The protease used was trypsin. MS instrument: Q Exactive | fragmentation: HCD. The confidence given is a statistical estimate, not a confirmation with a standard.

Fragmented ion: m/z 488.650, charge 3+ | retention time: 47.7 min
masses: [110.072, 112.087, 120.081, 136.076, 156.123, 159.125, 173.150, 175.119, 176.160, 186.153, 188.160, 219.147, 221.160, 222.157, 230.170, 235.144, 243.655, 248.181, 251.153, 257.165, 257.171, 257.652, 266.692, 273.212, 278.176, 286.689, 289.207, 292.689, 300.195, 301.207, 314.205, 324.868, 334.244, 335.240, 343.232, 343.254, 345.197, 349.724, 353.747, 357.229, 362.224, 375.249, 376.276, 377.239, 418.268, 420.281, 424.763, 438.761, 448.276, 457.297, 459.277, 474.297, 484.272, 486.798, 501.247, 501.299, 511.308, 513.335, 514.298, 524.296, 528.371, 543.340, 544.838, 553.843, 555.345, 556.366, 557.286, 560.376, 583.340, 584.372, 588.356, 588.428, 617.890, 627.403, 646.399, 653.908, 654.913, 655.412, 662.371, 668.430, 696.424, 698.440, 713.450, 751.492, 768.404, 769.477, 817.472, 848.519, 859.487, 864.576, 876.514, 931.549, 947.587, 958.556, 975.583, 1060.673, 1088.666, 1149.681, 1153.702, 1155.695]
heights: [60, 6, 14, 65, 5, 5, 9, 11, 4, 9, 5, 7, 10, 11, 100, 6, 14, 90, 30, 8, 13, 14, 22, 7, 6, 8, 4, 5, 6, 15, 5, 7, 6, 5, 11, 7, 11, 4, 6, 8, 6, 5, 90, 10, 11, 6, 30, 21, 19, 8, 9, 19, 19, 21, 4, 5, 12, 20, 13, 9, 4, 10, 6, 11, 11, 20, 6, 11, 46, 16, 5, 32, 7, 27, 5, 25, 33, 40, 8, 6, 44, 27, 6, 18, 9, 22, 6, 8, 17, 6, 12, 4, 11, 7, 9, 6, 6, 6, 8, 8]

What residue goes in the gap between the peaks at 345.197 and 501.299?
The step is 156.102; arginine (R) has residue mass 156.101 and matches it.

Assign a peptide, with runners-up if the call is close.
[+229.1629]-DRVLYVLK[+229.1629] 99%

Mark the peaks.
230.170	cleaved tag
376.276	y1
136.076	Y immonium
583.340	b3-NH3
696.424	b4-NH3
588.428	y3
251.153	b2²⁺
438.761	b5²⁺
484.272	b2-NH3
751.492	y4
859.487	b5-NH3
876.514	b5
947.587	a6
345.197	b1
560.376	y7²⁺
975.583	b6
357.229	b4²⁺
848.519	a5
958.556	b6-NH3
1060.673	a7
544.838	b7²⁺
713.450	b4
1088.666	b7
112.087	R-NH3 immonium
864.576	y5
501.299	b2

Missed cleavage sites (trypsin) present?
missed=1; after R2.

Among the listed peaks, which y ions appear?
y1, y3, y4, y5 and y7.